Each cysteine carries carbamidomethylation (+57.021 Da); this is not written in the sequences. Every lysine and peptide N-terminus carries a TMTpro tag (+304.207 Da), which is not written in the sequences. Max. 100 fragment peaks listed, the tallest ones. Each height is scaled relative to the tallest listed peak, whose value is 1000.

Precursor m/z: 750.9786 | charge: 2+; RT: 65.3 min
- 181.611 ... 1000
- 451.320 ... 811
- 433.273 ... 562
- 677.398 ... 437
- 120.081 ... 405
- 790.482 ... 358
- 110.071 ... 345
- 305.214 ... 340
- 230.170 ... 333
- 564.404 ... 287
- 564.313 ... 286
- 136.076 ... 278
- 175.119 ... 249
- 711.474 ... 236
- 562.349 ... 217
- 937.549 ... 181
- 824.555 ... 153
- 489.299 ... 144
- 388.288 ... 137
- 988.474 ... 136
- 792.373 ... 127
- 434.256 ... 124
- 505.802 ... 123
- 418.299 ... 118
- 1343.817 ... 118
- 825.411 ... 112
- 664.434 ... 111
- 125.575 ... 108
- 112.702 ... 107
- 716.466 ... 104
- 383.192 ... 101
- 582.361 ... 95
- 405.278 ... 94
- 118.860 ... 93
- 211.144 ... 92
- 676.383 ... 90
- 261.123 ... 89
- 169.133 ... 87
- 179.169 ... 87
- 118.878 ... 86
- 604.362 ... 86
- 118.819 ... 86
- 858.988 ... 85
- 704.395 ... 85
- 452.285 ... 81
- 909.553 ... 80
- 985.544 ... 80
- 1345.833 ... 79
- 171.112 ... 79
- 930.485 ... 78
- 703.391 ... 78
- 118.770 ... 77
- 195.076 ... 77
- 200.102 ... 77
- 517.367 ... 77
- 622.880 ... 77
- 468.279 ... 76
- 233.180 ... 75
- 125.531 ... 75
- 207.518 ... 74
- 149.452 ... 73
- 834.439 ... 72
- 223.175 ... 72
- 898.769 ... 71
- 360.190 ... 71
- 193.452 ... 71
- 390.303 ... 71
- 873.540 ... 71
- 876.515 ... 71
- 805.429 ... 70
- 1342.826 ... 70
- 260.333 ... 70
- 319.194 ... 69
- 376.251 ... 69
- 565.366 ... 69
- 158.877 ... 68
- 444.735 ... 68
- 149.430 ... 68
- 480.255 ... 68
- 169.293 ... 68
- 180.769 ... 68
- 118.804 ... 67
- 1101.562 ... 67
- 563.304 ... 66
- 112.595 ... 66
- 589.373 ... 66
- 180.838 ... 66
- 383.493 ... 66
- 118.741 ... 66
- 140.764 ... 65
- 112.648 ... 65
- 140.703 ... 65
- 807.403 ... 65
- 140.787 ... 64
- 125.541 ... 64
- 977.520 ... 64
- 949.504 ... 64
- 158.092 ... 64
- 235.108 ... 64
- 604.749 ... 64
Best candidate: QMLLFLK - 0.98
PTMs: only the fixed ones | Formula: C59[13C]14H123N11[15N]4O15S | Calculated mass: 1499.9395 Da | Precursor error: +2.1 ppm | Share of listed intensity explained: 32% | Bonds covered: 6 of 6 | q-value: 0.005 | Species: Homo sapiens | Measured neutral mass: 1499.943 Da
Ion assignments: imm. F (120.081), tag ion (305.214), a1 (405.278), b1 (433.273), y1 (451.320), b2 (564.313), y2 (564.404), b3 (677.398), y3 (711.474), b4 (790.482), y4 (824.555), a5 (909.553), b5 (937.549)

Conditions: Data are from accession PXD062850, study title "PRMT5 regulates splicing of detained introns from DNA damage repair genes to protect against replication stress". Sample from Homo sapiens. Digestion protease: trypsin. Fragmentation was carried out by HCD, with Orbitrap Eclipse as the instrument.